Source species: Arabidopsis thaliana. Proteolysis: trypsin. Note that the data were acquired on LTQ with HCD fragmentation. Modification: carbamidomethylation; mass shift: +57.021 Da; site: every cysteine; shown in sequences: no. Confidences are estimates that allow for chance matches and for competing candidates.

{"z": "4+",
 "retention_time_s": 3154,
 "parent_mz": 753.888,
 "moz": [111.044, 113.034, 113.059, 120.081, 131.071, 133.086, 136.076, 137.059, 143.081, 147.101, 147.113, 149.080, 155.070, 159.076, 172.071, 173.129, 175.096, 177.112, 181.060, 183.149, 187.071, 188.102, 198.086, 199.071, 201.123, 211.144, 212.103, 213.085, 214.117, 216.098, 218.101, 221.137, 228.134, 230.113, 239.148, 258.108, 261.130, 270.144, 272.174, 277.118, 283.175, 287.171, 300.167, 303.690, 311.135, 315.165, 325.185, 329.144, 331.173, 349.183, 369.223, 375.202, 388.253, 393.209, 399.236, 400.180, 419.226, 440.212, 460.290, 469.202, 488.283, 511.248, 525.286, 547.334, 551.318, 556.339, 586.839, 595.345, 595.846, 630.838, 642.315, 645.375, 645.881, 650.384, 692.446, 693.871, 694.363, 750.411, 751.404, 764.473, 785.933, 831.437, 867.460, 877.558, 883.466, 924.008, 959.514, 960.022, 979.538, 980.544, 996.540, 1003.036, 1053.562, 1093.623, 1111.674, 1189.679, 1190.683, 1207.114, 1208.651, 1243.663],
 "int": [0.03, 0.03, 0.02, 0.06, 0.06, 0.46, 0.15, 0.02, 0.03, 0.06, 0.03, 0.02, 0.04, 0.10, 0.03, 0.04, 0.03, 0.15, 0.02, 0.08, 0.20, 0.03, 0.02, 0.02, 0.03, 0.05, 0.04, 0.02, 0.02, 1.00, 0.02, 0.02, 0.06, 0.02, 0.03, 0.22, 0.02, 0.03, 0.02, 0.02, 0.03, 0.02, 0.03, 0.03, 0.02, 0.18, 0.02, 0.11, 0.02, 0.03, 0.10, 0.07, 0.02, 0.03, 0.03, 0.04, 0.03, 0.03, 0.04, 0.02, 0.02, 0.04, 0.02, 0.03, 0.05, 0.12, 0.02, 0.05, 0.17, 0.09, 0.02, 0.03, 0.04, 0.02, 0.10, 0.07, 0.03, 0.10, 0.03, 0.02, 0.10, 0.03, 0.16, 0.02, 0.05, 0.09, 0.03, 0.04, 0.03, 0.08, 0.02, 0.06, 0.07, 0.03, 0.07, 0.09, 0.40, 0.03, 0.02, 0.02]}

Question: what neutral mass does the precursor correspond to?
Multiplying (m/z − 1.00728) by 4 gives a neutral mass of 3011.523 Da.

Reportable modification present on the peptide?
No reportable modification.

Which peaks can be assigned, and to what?
136.076: imm. Y, 159.076: a2, 187.071: b2, 214.117: int(AAA), 230.113: a3, 258.108: b3, 272.174: y2, 283.175: int(GKP), 311.135: b4-H2O, 329.144: b4, 369.223: y3, 400.180: b5, 419.226: int(ALYA), 469.202: b6-H2O, 556.339: y10++, 692.446: y6, 693.871: y12++, 750.411: y13++, 785.933: y14++, 867.460: y15++, 877.558: y8, 924.008: y16++, 959.514: y17++, 960.022: y17++ isotope, 1003.036: y18++, 1053.562: y19++, 1111.674: y10, 1207.114: y22++

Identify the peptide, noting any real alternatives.
DAAAASLGSYTSALYALCDPHGKPILPPR
Assignment confidence: 0.99
Apparently also in the isolation window: TNVPLSELVYGALK (2+), giving 147.113: y1, 216.098: b2, 315.165: b3, 388.253: y4, 551.318: y5, 650.384: y6, 979.538: y9, 1189.679: y11